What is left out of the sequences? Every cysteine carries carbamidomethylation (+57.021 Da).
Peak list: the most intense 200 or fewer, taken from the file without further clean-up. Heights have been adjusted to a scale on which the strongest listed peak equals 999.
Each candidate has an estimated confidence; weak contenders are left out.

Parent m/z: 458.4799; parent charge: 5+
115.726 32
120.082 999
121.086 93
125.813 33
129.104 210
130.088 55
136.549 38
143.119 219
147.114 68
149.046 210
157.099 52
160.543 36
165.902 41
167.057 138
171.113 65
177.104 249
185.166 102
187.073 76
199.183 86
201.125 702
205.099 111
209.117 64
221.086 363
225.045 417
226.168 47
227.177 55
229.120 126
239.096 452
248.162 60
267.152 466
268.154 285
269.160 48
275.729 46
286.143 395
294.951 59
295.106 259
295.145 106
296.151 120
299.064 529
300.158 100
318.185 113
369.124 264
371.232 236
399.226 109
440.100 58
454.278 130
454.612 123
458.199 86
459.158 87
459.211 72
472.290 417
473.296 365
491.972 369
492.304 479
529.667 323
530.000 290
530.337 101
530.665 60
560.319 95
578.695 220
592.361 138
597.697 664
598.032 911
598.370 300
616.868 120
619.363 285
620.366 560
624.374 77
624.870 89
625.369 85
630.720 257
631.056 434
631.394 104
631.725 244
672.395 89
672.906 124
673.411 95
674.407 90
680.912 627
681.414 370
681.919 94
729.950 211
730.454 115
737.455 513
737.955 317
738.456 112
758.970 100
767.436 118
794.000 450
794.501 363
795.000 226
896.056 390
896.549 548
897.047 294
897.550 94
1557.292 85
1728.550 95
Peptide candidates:
1) VADLVGFLLLKYRAREPVTK: 99%
Mods: none
Formula: C107H178N28O27
Share of listed intensity explained: 52%
Organism: Homo sapiens
Neutral mass: 2287.363 Da
Assigned peaks:
| m/z | ion |
|---|---|
| 120.082 | F immonium |
| 121.086 | F immonium isotope |
| 129.104 | y1-H2O |
| 130.088 | y1-NH3 |
| 143.119 | a2 |
| 147.114 | y1 |
| 171.113 | b2 |
| 248.162 | y2 |
| 286.143 | b3 |
| 300.158 | int. ADL |
| 318.185 | int. GFL |
| 371.232 | a4 |
| 399.226 | b4 |
| 454.278 | y11^3 |
| 454.612 | y11^3 isotope |
| 491.972 | y12^3 |
| 492.304 | y12^3 isotope |
| 529.667 | y13^3 |
| 530.000 | y13^3 isotope |
| 530.337 | y13^3 2nd isotope |
| 560.319 | y9^2 |
| 578.695 | y14^3 |
| 597.697 | y15^3 |
| 598.032 | y15^3 isotope |
| 598.370 | y15^3 2nd isotope |
| 624.374 | y10^2 |
| 630.720 | y16^3 |
| 631.056 | y16^3 isotope |
| 631.394 | y16^3 2nd isotope |
| 672.395 | y11-NH3^2 |
| 680.912 | y11^2 |
| 681.414 | y11^2 isotope |
| 681.919 | y11^2 2nd isotope |
| 737.455 | y12^2 |
| 737.955 | y12^2 isotope |
| 738.456 | y12^2 2nd isotope |
| 794.000 | y13^2 |
| 794.501 | y13^2 isotope |
| 795.000 | y13^2 2nd isotope |
| 896.056 | y15^2 |

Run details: The sample was prepared from Homo sapiens. Digestion: trypsin. Acquired with HCD fragmentation.